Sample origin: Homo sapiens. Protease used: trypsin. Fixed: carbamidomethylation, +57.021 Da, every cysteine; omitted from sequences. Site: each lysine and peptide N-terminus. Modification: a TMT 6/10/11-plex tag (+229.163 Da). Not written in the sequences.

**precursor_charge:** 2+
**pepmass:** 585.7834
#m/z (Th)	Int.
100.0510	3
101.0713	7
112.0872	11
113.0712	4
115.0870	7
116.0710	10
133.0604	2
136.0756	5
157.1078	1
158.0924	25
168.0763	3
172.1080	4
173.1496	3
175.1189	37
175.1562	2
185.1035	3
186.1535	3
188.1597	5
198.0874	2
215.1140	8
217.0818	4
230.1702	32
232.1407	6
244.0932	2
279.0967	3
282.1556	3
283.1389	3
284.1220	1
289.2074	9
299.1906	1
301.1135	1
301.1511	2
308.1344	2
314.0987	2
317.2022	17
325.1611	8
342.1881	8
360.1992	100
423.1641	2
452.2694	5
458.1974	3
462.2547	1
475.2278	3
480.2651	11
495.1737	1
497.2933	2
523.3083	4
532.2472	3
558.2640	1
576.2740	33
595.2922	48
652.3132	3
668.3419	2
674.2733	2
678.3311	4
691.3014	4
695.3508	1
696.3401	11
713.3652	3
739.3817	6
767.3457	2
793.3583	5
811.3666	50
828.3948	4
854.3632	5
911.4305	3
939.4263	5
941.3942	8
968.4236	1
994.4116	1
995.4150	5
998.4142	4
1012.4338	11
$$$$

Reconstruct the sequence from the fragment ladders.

The precursor ion (m/z 585.7834, charge 2+) has a neutral mass of 1169.552 Da.

y-ion series, C-terminus onward, starting at 19.018 (water plus a proton):
y1 175.1189: +156.1011 = R
y2 232.1407: +57.0218 = G
y3 360.1992: +128.0585 = Q
y4 475.2278: +115.0286 = D
y5 576.2740: +101.0462 = T
y6 691.3014: +115.0274 = D
y7 854.3632: +163.0618 = Y
Remainder from the last y ion to MH+: 316.20 = S with the terminal +229.16

b ions in order from the N-terminus, measured from a proton (1.007):
b1 317.2022: +316.1949 = S with the terminal +229.16
b2 480.2651: +163.0629 = Y
b3 595.2922: +115.0271 = D
b4 696.3401: +101.0479 = T
b5 811.3666: +115.0265 = D
b6 939.4263: +128.0597 = Q
End of the b ladder to MH+ - H2O: 213.12 = possibly G + R, or N + V

Match: SYDTDQGR, calculated mass 1169.552 Da.

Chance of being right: 99%
Peak identities:
y(3) 360.1992
b(5) 811.3666
b(3) 595.2922
y(1) 175.1189
y(5) 576.2740
intact tag 230.1702
y(1)-17 158.0924
b(1) 317.2022
b(4) 696.3401
imm(R-17) 112.0872
b(2) 480.2651
a(1) 289.2074
y(2)-17 215.1140
y(3)-18 342.1881
imm(Q) 101.0713
y(2) 232.1407
b(6) 939.4263
y(7) 854.3632
a(2) 452.2694
b(5)-18 793.3583
imm(Y) 136.0756
b(4)-18 678.3311
y(6) 691.3014
internal DT 217.0818
y(4) 475.2278
internal YD 279.0967
a(6) 911.4305
y(4)-17 458.1974
a(4) 668.3419
internal DQ 244.0932
y(6)-17 674.2733
y(5)-18 558.2640
internal YDTD 495.1737
y(1)-18 157.1078
internal DQG 301.1135
b(2)-18 462.2547